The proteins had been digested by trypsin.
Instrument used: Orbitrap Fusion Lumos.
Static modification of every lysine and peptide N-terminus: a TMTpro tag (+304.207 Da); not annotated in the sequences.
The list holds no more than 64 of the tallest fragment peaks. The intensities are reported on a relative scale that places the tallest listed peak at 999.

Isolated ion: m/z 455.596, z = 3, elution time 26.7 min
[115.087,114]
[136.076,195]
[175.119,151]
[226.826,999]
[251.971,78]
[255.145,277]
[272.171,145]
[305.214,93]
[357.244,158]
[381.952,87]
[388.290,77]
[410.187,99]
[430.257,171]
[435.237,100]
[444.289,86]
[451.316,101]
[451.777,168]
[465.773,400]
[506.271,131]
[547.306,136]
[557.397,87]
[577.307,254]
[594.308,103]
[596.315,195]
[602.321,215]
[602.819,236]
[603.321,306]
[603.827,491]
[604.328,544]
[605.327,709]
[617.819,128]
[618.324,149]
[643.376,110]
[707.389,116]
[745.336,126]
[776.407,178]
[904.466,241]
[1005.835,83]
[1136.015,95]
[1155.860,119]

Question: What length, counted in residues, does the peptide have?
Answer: Residues: 9.

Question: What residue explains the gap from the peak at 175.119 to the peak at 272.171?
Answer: The gap is 97.052, which matches proline (P), residue mass 97.053.

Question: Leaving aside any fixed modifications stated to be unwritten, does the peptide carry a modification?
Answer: Nope.

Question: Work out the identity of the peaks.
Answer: 136.076 is immonium Y, 175.119 is y1, 255.145 is y2-NH3, 272.171 is y2, 305.214 is whole tag, 430.257 is b5^2+, 435.237 is y3, 465.773 is b6^2+, 506.271 is y4, 547.306 is b7^2+, 577.307 is y5, 643.376 is b3-NH3, 776.407 is y7, 904.466 is y8

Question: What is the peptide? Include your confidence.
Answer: RQAQAAYPR
Probability correct: 0.99
Runners-up: none close

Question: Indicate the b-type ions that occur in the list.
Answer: b5, b6 and b7.

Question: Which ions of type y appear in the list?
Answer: y1, y2, y3, y4, y5, y7 and y8.

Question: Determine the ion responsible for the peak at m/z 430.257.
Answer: For m/z 430.257, the assignment is b5^2+: the first 5 residues (RQAQA), charge 2+.

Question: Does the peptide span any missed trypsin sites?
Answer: Yes, 1: after R1.